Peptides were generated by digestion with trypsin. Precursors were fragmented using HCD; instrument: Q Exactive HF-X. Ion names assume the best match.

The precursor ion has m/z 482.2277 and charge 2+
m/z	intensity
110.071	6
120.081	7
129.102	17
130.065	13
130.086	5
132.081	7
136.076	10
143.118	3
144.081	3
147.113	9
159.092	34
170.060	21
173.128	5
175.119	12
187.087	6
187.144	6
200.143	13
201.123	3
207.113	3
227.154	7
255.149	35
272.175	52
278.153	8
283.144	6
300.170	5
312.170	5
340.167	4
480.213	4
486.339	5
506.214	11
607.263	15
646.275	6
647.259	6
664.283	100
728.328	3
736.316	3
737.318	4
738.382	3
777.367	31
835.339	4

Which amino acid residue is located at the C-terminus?
Arginine [R].

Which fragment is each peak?
y1 +R 175.119
y4 +GC[Carbamidomethyl]N 506.214
y5 +T 607.263
y6 +G 664.283
y7 +L 777.367
b2 +WL 300.170
y6-H2O 646.275
y6-NH3 647.259
a2 272.175
immonium W 159.092

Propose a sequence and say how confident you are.
WLGTGC[Carbamidomethyl]NR
Confidence: confident